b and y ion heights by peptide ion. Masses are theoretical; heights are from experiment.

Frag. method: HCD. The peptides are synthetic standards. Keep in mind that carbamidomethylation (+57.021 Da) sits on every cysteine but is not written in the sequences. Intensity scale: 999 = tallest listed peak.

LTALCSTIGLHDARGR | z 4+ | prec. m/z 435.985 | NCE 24
- 130.085 | 26 (y3^3)
- 175.119 | 19 (y1)
- 215.139 | 264 (b2)
- 230.143 | 273 (y4^2)
- 232.140 | 15 (y2)
- 286.176 | 59 (b3)
- 287.656 | 17 (y5^2)
- 294.495 | 28 (y8^3)
- 332.190 | 58 (y9^3)
- 356.186 | 72 (y6^2)
- 365.872 | 27 (y10^3)
- 394.883 | 19 (y11^3)
- 399.260 | 24 (b4)
- 412.728 | 70 (y7^2)
- 441.239 | 999 (y8^2)
- 448.226 | 380 (y12^3)
- 459.279 | 41 (y4)
- 485.921 | 249 (y13^3)
- 497.781 | 510 (y9^2)
- 509.600 | 252 (y14^3)
- 543.283 | 215 (y15^3)
- 548.305 | 269 (y10^2)
- 559.291 | 26 (b5)
- 574.306 | 58 (y5)
- 584.313 | 16 (b11^2)
- 591.821 | 650 (y11^2)
- 641.827 | 19 (b12^2)
- 671.836 | 986 (y12^2)
- 711.365 | 27 (y6)
- 728.378 | 243 (y13^2)
- 747.371 | 39 (b7)

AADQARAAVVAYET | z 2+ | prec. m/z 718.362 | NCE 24
- 120.066 | 28 (y1)
- 143.081 | 11 (b2)
- 249.108 | 254 (y2)
- 258.108 | 13 (b3)
- 378.193 | 27 (b8^2)
- 386.167 | 11 (b4)
- 412.171 | 199 (y3)
- 427.728 | 175 (b9^2)
- 457.204 | 10 (b5)
- 477.262 | 549 (b10^2)
- 483.209 | 108 (y4)
- 490.264 | 12 (y9^2)
- 512.780 | 740 (b11^2)
- 582.277 | 87 (y5)
- 594.312 | 208 (b12^2)
- 613.305 | 32 (b6)
- 658.833 | 140 (b13^2)
- 681.345 | 19 (y6)
- 684.342 | 35 (b7)
- 755.379 | 121 (b8)
- 854.448 | 493 (b9)
- 953.516 | 720 (b10)
- 979.521 | 18 (y9)
- 1024.553 | 999 (b11)
- 1050.558 | 12 (y10)
- 1187.617 | 449 (b12)
- 1316.659 | 19 (b13)

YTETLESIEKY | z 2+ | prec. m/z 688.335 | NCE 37
- 182.081 | 147 (y1)
- 265.118 | 547 (b2)
- 310.176 | 999 (y2)
- 394.161 | 64 (b3)
- 439.219 | 406 (y3)
- 495.209 | 113 (b4)
- 552.303 | 161 (y4)
- 608.293 | 28 (b5)
- 639.335 | 440 (y5)
- 768.377 | 325 (y6)
- 881.461 | 197 (y7)
- 982.509 | 243 (y8)
- 1111.552 | 219 (y9)
- 1194.589 | 40 (b10)
- 1212.599 | 118 (y10)

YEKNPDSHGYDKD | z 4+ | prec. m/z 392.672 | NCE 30
- 134.045 | 445 (y1)
- 262.140 | 354 (y2)
- 268.129 | 90 (b4^2)
- 293.113 | 90 (b2)
- 345.146 | 723 (y9^3)
- 367.659 | 167 (y6^2)
- 377.167 | 200 (y3)
- 411.175 | 522 (y7^2)
- 425.858 | 131 (y11^3)
- 468.688 | 382 (y8^2)
- 517.215 | 999 (y9^2)
- 535.251 | 251 (b4)
- 574.236 | 303 (y10^2)
- 597.251 | 462 (y5)
- 821.342 | 134 (y7)
- 936.369 | 84 (y8)

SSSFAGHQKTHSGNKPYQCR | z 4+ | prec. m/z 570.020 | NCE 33
- 175.071 | 304 (b2)
- 175.119 | 29 (y1)
- 262.103 | 46 (b3)
- 335.150 | 24 (y2)
- 362.166 | 221 (y5^2)
- 409.172 | 17 (b4)
- 416.196 | 73 (y10^3)
- 426.213 | 44 (y6^2)
- 449.879 | 46 (y11^3)
- 463.208 | 66 (y3)
- 492.577 | 35 (y12^3)
- 511.745 | 36 (y8^2)
- 516.249 | 20 (b10^2)
- 535.263 | 74 (y13^3)
- 555.261 | 252 (y9^2)
- 580.950 | 208 (y14^3)
- 599.957 | 526 (y15^3)
- 623.636 | 778 (y16^3)
- 623.791 | 107 (y10^2)
- 626.271 | 96 (y4)
- 628.294 | 45 (b12^2)
- 672.659 | 500 (y17^3)
- 674.315 | 131 (y11^2)
- 701.669 | 999 (y18^3)
- 723.324 | 629 (y5)
- 730.680 | 232 (y19^3)
- 738.362 | 108 (y12^2)
- 777.874 | 70 (b15^2)
- 802.392 | 141 (y13^2)
- 851.419 | 31 (y6)
- 870.921 | 20 (y14^2)
- 899.432 | 67 (y15^2)
- 930.443 | 19 (b9)
- 934.950 | 51 (y16^2)
- 1022.484 | 40 (y8)
- 1109.516 | 37 (y9)

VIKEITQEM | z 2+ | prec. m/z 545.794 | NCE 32
- 150.058 | 999 (y1)
- 213.160 | 305 (b2)
- 279.101 | 78 (y2)
- 470.297 | 369 (b4)
- 583.381 | 297 (b5)
- 621.291 | 344 (y5)
- 684.429 | 129 (b6)
- 812.488 | 209 (b7)
- 878.429 | 724 (y7)
- 941.530 | 137 (b8)
- 991.513 | 129 (y8)

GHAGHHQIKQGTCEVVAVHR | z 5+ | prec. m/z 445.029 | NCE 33
- 156.593 | 56 (y2^2)
- 175.119 | 232 (y1)
- 195.088 | 347 (b2)
- 241.645 | 135 (y4^2)
- 266.125 | 141 (b3)
- 312.178 | 388 (y2)
- 323.146 | 55 (b4)
- 363.165 | 145 (b7^2)
- 411.246 | 366 (y3)
- 460.205 | 166 (b5)
- 471.558 | 117 (b13^3)
- 482.283 | 999 (y4)
- 514.572 | 135 (b14^3)
- 581.352 | 370 (y5)
- 771.355 | 139 (b14^2)
- 820.889 | 76 (b15^2)
- 838.407 | 84 (b8)

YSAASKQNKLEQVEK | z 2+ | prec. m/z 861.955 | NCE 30
- 147.113 | 217 (y1)
- 251.103 | 355 (b2)
- 276.155 | 801 (y2)
- 322.140 | 560 (b3)
- 375.224 | 717 (y3)
- 393.177 | 363 (b4)
- 480.209 | 168 (b5)
- 503.282 | 510 (y4)
- 608.304 | 208 (b6)
- 610.817 | 103 (b11^2)
- 622.354 | 183 (y10^2)
- 632.325 | 540 (y5)
- 665.870 | 657 (y11^2)
- 674.846 | 267 (b12^2)
- 701.388 | 769 (y12^2)
- 724.381 | 586 (b13^2)
- 736.362 | 466 (b7)
- 736.907 | 999 (y13^2)
- 745.409 | 451 (y6)
- 780.423 | 933 (y14^2)
- 788.902 | 699 (b14^2)
- 850.405 | 221 (b8)
- 873.504 | 318 (y7)
- 978.500 | 193 (b9)
- 987.547 | 569 (y8)
- 1091.584 | 203 (b10)
- 1115.605 | 738 (y9)
- 1220.627 | 383 (b11)
- 1243.700 | 496 (y10)
- 1330.733 | 602 (y11)
- 1348.686 | 214 (b12)
- 1401.770 | 193 (y12)
- 1447.754 | 360 (b13)
- 1472.807 | 135 (y13)

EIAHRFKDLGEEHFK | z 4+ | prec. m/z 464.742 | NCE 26
- 147.113 | 150 (y1)
- 216.124 | 70 (y3^2)
- 243.134 | 63 (b2)
- 280.645 | 140 (y4^2)
- 294.181 | 112 (y2)
- 373.677 | 25 (y6^2)
- 430.219 | 76 (y7^2)
- 431.240 | 90 (y3)
- 469.246 | 116 (y11^3)
- 487.733 | 33 (y8^2)
- 499.264 | 22 (b8^2)
- 514.932 | 247 (y12^3)
- 521.595 | 35 (b13^3)
- 538.611 | 999 (y13^3)
- 551.780 | 20 (y9^2)
- 560.283 | 80 (y4)
- 570.618 | 184 (b14^3)
- 576.306 | 150 (y14^3)
- 584.317 | 20 (b10^2)
- 625.314 | 29 (y10^2)
- 648.838 | 45 (b11^2)
- 689.325 | 37 (y5)
- 713.360 | 30 (b12^2)
- 746.347 | 72 (y6)
- 859.431 | 13 (y7)

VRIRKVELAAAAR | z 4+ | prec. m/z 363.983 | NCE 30
- 159.100 | 31 (y3^2)
- 175.119 | 326 (y1)
- 194.619 | 37 (y4^2)
- 230.137 | 19 (y5^2)
- 246.156 | 373 (y2)
- 256.177 | 20 (b2)
- 263.185 | 18 (b4^2)
- 294.527 | 15 (b7^3)
- 317.193 | 826 (y3)
- 327.232 | 38 (b5^2)
- 332.222 | 50 (b8^3)
- 355.901 | 14 (b9^3)
- 369.261 | 10 (b3)
- 376.766 | 37 (b6^2)
- 388.230 | 999 (y4)
- 441.288 | 631 (b7^2)
- 459.267 | 243 (y5)
- 497.830 | 256 (b8^2)
- 525.362 | 26 (b4)
- 533.348 | 415 (b9^2)
- 568.867 | 97 (b10^2)
- 572.352 | 14 (y6)
- 604.385 | 6 (b11^2)